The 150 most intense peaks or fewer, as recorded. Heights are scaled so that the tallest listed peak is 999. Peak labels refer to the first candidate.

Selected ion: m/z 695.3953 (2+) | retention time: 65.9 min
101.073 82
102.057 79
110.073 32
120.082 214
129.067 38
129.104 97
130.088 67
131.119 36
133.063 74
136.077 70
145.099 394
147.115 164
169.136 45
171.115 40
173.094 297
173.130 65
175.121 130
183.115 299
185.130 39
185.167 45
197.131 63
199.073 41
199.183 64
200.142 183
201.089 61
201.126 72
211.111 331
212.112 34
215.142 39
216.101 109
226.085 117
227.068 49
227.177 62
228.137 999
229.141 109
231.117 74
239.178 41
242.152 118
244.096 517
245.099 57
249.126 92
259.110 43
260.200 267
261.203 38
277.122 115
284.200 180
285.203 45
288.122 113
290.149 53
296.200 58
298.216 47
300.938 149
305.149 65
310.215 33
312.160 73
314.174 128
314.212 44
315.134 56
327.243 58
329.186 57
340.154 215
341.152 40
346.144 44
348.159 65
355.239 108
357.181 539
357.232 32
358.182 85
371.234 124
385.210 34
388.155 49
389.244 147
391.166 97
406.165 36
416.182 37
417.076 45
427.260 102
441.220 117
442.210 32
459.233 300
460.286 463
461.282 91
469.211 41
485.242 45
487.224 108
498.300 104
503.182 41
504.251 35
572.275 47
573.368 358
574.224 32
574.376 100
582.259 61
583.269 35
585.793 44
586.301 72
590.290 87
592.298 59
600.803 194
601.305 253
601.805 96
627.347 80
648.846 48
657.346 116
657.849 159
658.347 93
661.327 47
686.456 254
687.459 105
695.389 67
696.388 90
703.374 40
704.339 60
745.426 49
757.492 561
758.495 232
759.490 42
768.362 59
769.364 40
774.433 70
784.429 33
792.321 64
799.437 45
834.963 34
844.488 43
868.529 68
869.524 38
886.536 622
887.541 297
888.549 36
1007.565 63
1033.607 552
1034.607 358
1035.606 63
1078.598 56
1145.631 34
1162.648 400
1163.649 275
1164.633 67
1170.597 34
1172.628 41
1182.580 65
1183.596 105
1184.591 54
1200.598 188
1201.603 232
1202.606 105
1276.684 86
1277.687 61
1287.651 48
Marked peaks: 102.057: imm E; 120.082: imm F; 129.104: y1-H2O; 130.088: y1-NH3; 147.115: y1; 173.094: int EA-CO; 185.130: int AL; 199.183: int LI-CO; 200.142: a2; 201.089: int EA; 211.111: b2-NH3; 212.112: b2-NH3 M+1; 216.101: int NE-CO; 226.085: int NE-H2O; 227.177: int LI; 228.137: b2; 229.141: b2 M+1; 244.096: int NE; 245.099: int NE M+1; 249.126: int EF-CO; 259.110: int EF-H2O; 260.200: y2; 261.203: y2 M+1; 277.122: int EF; 298.216: int ALI; 314.174: int EAL; 329.186: a3; 340.154: b3-NH3; 348.159: int FEA; 357.181: b3; 358.182: b3 M+1; 371.234: y3-H2O; 388.155: int EFE-H2O; 389.244: y3; 391.166: int NEF; 406.165: int EFE; 427.260: int EALI; 460.286: y4; 487.224: b4-NH3; 504.251: b4; 573.368: y5; 574.376: y5 M+1; 686.456: y6; 687.459: y6 M+1; 704.339: b6; 757.492: y7; 758.495: y7 M+1; 868.529: y8-H2O; 869.524: y8-H2O M+1; 886.536: y8; 887.541: y8 M+1; 888.549: y8 M+2; 1033.607: y9; 1034.607: y9 M+1; 1035.606: y9 M+2; 1145.631: y10-NH3; 1162.648: y10; 1163.649: y10 M+1
Proposed peptide: LNEFEALIAELK
Estimated probability: 0.99
Calculated monoisotopic mass: 1388.7551 Da
Error: +15.0 ppm
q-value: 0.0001
From protein: Oligopeptidase F (pepF, A0AAW9K0X3)
Taxon: Carnobacterium maltaromaticum
Residues the ladder does not order: L1-N2

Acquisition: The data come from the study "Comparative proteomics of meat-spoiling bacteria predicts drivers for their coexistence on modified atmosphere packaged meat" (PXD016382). Recorded for this sample: material: bacterial cells; medium: meat simulation medium; time: exponential growth phase. Proteins were cut into peptides with trypsin. The peptide ions were fragmented by HCD; the mass spectrometer was Q Exactive HF-X.